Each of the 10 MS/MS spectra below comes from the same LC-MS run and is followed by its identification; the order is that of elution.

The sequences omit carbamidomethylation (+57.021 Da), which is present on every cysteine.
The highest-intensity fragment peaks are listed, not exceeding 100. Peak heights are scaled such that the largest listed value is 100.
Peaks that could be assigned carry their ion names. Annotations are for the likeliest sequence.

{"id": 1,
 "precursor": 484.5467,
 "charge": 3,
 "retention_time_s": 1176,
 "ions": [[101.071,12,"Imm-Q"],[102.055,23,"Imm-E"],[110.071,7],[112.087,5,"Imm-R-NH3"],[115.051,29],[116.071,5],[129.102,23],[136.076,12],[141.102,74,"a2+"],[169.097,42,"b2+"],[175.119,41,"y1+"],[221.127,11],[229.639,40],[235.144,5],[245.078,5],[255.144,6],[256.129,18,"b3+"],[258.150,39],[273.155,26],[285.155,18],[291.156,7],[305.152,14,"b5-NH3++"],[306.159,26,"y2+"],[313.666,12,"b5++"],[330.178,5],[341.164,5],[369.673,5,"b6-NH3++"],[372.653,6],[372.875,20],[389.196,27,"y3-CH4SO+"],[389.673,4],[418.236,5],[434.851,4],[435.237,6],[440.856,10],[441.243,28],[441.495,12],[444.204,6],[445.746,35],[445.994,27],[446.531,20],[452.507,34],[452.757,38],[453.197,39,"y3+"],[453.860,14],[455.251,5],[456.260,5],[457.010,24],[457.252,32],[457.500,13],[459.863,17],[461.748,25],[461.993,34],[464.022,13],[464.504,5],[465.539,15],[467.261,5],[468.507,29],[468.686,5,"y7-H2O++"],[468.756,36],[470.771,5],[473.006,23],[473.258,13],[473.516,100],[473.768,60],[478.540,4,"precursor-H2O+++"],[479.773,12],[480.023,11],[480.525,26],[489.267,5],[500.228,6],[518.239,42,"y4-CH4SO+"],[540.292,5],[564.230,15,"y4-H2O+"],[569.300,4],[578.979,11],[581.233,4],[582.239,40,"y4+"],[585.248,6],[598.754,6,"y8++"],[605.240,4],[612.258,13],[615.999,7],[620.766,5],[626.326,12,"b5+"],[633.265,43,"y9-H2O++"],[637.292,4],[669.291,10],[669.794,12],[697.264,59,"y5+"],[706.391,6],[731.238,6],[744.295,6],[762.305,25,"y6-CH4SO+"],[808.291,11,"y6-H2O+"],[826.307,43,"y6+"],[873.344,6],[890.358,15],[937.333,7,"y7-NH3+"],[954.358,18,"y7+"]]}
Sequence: PASK(+114.04)QEDEM(+15.99)MR
Match probability: 85%
Runners-up: PASK(+114.04)QEDEMM(+15.99)R, 10%
Too few site-determining ions to place the modification firmly.

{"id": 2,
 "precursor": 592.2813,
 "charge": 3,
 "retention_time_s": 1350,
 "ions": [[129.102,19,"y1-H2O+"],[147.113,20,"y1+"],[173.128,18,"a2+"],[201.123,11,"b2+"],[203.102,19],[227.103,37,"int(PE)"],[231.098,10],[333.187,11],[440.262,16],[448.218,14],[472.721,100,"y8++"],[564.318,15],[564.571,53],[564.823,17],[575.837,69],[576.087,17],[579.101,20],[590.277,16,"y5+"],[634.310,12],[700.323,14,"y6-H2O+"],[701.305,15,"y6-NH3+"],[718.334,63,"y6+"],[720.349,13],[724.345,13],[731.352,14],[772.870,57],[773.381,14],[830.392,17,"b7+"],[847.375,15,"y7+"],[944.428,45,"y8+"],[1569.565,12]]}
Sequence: LSK(+114.04)SGENPEQDEAQK picked at isotope +1
Match probability: 90%

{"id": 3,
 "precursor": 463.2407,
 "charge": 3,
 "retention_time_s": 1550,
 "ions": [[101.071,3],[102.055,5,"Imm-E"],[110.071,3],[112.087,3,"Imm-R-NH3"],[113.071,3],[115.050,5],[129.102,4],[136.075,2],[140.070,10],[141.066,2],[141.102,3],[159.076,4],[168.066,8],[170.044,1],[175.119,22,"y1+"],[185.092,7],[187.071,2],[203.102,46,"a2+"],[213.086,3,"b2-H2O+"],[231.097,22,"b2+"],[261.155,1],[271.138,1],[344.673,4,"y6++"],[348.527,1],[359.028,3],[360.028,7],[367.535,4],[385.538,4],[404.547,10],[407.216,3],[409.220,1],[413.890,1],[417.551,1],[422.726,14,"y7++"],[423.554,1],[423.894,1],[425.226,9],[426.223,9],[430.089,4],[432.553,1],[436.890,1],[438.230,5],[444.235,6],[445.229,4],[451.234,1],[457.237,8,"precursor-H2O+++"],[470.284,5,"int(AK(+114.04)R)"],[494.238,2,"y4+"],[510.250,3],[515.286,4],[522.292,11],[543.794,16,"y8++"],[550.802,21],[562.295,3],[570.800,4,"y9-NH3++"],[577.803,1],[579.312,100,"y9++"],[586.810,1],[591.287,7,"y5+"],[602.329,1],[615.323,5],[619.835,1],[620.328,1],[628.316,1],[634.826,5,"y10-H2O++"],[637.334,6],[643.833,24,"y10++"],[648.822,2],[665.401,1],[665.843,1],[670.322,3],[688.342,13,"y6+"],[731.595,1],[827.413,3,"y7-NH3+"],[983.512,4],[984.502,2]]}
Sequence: TEAK(+114.04)RPPGFDR
Match probability: 99%

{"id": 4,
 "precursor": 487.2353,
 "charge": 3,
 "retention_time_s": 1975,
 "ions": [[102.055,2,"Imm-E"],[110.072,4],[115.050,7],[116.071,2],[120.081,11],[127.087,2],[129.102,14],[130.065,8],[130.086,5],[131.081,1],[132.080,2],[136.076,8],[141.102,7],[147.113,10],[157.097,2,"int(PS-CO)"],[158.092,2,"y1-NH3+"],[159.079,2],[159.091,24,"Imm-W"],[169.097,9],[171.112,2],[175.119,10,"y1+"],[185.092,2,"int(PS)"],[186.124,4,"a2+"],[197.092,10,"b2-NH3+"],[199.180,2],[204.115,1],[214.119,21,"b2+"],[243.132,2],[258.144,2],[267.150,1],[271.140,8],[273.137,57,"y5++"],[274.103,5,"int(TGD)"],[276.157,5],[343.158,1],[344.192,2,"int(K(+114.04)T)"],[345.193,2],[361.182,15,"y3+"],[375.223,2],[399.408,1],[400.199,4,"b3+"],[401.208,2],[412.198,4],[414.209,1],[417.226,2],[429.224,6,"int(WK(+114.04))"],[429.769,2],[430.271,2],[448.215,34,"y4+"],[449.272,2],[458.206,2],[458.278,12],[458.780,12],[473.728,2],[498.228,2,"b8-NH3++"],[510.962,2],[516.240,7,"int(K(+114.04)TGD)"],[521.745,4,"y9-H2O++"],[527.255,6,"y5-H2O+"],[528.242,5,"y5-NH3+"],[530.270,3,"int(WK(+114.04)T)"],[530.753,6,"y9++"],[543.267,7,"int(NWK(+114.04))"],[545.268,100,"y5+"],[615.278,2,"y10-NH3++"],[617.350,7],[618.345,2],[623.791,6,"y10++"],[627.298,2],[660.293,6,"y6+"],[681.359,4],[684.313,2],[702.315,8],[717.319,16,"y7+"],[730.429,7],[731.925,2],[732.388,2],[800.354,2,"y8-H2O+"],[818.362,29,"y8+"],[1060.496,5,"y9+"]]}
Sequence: VNWK(+114.04)TGDPSGER
Match probability: 99%

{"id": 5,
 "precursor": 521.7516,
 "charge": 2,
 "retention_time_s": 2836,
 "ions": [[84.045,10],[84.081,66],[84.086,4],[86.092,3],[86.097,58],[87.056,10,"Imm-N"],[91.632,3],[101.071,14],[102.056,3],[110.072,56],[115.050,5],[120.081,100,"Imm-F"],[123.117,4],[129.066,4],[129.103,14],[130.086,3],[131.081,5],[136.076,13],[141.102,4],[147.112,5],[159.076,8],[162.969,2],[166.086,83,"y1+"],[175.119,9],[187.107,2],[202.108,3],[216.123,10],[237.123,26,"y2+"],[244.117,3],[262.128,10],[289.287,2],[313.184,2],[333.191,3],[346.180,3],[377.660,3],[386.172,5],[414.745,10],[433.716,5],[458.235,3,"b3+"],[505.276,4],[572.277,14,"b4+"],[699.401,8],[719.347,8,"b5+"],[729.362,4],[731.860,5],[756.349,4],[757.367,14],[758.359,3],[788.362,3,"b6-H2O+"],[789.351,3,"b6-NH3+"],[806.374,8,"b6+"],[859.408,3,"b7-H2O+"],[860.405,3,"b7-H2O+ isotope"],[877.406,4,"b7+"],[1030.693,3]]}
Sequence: K(+114.04)TNNFSAF
Match probability: 99%

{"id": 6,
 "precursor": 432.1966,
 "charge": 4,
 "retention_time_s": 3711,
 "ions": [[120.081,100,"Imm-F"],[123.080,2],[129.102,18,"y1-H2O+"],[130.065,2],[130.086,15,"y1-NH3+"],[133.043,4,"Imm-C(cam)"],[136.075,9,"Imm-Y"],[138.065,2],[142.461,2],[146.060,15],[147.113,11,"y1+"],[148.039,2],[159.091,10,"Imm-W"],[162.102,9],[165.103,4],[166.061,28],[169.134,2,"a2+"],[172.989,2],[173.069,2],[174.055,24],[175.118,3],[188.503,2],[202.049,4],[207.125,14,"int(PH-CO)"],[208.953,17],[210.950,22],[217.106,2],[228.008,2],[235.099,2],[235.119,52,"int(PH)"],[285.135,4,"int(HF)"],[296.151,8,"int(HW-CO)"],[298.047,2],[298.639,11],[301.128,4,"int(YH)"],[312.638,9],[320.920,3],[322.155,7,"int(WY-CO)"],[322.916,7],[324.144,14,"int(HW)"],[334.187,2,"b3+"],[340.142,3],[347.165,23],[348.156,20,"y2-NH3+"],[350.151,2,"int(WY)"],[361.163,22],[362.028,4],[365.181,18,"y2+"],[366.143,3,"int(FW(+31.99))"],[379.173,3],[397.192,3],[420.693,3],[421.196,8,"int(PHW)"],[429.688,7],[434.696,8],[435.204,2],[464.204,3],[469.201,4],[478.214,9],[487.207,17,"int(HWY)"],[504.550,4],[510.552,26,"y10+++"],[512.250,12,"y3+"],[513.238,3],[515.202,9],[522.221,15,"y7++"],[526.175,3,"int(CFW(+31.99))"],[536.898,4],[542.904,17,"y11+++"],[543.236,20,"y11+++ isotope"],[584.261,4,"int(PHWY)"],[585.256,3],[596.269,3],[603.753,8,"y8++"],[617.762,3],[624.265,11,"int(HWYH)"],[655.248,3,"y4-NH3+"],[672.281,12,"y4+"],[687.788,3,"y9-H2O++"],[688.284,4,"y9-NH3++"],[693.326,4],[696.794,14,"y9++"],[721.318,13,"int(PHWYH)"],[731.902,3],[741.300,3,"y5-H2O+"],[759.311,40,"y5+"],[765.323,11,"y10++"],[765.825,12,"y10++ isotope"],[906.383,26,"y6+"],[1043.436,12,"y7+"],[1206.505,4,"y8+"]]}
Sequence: VPHWYHFSCFW(+31.99)K
Match probability: 90%

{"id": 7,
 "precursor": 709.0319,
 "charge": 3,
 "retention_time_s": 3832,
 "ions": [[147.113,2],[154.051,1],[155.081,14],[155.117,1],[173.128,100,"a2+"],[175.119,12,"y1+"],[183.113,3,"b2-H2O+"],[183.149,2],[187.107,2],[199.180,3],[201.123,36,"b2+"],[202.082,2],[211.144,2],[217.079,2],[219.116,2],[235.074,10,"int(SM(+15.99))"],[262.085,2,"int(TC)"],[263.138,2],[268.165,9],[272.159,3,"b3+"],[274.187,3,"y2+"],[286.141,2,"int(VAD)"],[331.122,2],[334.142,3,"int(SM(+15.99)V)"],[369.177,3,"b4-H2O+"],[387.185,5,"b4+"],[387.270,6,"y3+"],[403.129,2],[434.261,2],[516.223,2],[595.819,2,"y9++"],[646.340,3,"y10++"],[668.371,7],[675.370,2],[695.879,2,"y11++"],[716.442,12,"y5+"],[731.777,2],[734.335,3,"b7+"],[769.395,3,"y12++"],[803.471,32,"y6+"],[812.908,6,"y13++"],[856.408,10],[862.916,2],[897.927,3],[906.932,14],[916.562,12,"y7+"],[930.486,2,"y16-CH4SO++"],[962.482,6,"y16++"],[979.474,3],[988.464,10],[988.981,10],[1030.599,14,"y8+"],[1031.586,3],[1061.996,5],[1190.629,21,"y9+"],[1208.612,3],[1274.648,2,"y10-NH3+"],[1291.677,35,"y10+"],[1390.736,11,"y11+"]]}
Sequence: TVADLSM(+15.99)VTCNLSSK(+114.04)IVR picked at isotope +1
Match probability: 99%

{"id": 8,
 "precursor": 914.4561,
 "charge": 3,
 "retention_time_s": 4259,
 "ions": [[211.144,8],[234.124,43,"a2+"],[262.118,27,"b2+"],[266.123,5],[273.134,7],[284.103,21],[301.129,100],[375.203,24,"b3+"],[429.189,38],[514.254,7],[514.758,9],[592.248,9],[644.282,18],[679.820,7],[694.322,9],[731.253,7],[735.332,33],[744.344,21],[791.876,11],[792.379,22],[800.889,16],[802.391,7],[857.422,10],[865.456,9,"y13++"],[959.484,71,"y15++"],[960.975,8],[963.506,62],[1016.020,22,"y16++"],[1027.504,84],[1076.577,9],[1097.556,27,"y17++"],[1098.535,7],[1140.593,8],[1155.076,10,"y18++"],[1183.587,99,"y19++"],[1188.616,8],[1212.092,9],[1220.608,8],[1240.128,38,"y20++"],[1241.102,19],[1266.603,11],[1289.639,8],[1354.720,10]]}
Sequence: NFIGDYIGMEERPELQQFVGK(+114.04)R picked at isotope +1
Match probability: 90%

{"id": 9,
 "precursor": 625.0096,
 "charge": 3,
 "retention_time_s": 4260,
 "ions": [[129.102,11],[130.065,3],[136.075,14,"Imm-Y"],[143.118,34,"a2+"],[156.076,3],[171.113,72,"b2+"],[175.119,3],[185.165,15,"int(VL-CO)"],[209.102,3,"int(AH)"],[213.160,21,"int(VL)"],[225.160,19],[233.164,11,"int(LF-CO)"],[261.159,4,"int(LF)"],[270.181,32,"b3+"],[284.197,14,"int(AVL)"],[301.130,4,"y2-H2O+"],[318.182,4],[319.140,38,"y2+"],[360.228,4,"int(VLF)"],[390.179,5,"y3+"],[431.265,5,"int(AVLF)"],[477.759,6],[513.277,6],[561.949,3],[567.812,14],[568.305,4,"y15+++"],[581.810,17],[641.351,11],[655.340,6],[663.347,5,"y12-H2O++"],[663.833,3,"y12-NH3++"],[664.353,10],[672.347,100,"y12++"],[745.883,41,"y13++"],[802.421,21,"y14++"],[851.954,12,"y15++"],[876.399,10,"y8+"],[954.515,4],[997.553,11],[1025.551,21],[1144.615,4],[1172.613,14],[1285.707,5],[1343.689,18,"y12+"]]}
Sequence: VAVLFPTLRPGGFQAHY
Match probability: 90%

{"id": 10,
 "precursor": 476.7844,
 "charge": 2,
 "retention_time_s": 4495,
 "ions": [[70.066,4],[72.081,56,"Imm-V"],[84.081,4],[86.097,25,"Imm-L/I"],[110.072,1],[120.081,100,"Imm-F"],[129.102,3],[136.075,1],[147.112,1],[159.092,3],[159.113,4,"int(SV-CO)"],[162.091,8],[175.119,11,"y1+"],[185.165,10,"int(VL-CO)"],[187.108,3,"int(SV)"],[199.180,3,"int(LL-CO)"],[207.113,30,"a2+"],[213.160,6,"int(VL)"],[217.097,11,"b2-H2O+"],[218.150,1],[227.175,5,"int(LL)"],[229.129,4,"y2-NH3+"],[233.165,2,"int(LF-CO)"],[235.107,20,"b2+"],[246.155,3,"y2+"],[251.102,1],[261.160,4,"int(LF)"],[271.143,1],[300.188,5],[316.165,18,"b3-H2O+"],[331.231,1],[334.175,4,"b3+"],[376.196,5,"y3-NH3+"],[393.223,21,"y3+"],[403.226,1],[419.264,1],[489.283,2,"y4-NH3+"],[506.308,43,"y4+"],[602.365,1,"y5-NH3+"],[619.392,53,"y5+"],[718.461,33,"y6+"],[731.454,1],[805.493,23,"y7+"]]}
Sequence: FSVLLFAR
Match probability: 99%

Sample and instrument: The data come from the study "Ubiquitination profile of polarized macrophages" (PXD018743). The sample was sourced from Mus musculus. Recorded for this sample: material: macrophages; treatment: interleukin-4; extract: K-ε-GG ubiquitin remnant peptide enrichment. Protein cleavage by trypsin. Which instrument and fragmentation? Q Exactive and HCD.